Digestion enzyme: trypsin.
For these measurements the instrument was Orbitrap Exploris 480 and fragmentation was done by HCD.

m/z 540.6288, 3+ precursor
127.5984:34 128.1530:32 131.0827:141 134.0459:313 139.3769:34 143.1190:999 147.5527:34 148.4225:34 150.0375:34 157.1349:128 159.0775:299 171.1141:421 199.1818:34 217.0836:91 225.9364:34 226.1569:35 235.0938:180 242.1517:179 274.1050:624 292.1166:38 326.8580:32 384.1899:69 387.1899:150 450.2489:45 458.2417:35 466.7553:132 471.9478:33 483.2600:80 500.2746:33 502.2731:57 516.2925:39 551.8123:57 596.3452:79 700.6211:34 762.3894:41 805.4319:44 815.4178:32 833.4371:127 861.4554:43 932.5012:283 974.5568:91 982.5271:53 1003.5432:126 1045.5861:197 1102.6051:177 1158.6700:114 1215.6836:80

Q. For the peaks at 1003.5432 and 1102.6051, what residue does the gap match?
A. Difference 99.0619, in line with valine (V) (residue mass 99.0684).

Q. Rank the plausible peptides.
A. GLAIQHPGTQVLIGTD
Match confidence: 0.99

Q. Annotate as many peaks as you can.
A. a2 at 143.1190, y3-H2O at 274.1050, b2 at 171.1141, y1 at 134.0459, int. GT at 159.0775, y2 at 235.0938, b3 at 242.1517, b11 at 1102.6051, y4-H2O at 387.1899, int. GT-CO at 131.0827, b10 at 1003.5432, y2-H2O at 217.0836, b12 at 1215.6836, int. PGTQV at 483.2600, int. PGTQVL at 596.3452, int. PGTQ at 384.1899, b10²⁺ at 502.2731, b11²⁺ at 551.8123, y10-H2O at 982.5271, int. AIQH at 450.2489, y3 at 292.1166, y5-H2O at 500.2746

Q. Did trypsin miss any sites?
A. No missed cleavages.

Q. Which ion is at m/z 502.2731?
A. That peak, m/z 502.2731, is b10²⁺: the first 10 residues (GLAIQHPGTQ), charge 2+.